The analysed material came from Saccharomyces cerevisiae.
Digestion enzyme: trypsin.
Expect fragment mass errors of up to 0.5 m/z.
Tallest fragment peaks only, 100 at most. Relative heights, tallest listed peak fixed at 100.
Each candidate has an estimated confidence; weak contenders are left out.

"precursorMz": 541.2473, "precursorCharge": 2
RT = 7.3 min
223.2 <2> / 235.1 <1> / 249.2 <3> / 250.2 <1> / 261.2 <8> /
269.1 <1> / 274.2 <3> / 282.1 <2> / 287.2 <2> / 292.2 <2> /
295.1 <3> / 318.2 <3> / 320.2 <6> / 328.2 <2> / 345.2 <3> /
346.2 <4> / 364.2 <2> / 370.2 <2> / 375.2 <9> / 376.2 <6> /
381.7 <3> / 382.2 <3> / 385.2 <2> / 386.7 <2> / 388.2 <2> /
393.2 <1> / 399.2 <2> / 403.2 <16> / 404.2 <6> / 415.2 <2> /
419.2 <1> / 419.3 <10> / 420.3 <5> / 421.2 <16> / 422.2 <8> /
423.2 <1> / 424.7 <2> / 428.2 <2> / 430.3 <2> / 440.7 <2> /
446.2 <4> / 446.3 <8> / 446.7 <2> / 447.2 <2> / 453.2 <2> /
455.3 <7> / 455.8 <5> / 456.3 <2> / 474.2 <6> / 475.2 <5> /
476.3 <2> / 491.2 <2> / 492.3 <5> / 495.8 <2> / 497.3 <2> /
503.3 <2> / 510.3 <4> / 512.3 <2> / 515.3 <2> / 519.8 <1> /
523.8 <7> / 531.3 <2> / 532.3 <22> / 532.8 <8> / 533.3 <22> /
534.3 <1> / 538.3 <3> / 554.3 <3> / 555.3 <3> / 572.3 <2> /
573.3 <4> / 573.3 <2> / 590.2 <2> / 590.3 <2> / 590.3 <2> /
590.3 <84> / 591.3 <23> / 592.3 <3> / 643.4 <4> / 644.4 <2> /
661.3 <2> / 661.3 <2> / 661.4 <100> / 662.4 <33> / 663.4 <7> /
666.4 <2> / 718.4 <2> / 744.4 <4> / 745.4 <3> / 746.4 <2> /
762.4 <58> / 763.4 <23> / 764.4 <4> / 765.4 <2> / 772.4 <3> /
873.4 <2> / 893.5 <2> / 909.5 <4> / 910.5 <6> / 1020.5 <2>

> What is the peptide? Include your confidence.
GDFTAGNGTGGK
Posterior probability: 0.98

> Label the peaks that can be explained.
| m/z | ion |
|---|---|
| 261.2 | y3 |
| 320.2 | b3 |
| 345.2 | y4-NH3 |
| 381.7 | y9(2+) |
| 403.2 | b4-H2O |
| 419.3 | y5 |
| 421.2 | b4 |
| 446.3 | y10-H2O(2+) |
| 455.3 | y10(2+) |
| 474.2 | b5-H2O |
| 492.3 | b5 |
| 515.3 | y6-H2O |
| 532.3 | p-H2O(2+) |
| 533.3 | y6 |
| 534.3 | y6 13C |
| 573.3 | y7-NH3 |
| 590.3 | y7 |
| 591.3 | y7 13C |
| 643.4 | y8-H2O |
| 661.4 | y8 |
| 662.4 | y8 13C |
| 744.4 | y9-H2O |
| 762.4 | y9 |
| 763.4 | y9 13C |
| 909.5 | y10 |

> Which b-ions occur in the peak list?
b3, b4 and b5.

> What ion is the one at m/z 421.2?
m/z 421.2 is b4: the first 4 residues (GDFT), charge 1+.